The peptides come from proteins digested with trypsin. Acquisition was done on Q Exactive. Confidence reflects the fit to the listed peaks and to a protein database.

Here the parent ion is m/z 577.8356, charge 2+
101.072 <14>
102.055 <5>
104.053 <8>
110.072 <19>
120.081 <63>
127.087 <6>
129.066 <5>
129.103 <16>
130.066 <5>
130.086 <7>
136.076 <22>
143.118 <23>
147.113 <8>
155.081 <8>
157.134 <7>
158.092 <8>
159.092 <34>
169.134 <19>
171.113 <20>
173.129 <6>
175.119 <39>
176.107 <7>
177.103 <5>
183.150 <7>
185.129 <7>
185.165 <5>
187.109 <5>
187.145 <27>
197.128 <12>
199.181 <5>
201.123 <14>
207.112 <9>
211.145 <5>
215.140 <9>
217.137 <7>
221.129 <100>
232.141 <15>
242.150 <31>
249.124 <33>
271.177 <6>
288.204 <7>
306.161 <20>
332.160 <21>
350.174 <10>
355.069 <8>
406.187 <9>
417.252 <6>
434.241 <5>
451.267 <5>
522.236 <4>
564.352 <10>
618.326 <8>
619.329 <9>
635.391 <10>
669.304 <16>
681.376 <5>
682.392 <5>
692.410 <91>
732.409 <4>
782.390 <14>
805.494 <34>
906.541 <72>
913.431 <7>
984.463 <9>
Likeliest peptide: TFTIGALYLR
Probability correct: 99%
Not ruled out: n/a
Elemental formula: C55H87N13O14 | Explained intensity: 67% | Backbone bonds with an ion: 8 of 9 | Order not fixed by the main ion series: T1-F2
Assigned peaks: int GA-CO at 101.072, F immonium at 120.081, int GA at 129.066, Y immonium at 136.076, int IG-CO at 143.118, int AL-CO at 157.134, y1-NH3 at 158.092, int IG at 171.113, y1 at 175.119, int AL at 185.129, int TI-CO at 187.145, int TI-H2O at 197.128, int TI at 215.140, a2 at 221.129, int IGA at 242.150, b2 at 249.124, y2-NH3 at 271.177, y2 at 288.204, b3-H2O at 332.160, b3 at 350.174, y3-NH3 at 434.241, y3 at 451.267, y4 at 564.352, y5 at 635.391, y6 at 692.410, y7 at 805.494, y8 at 906.541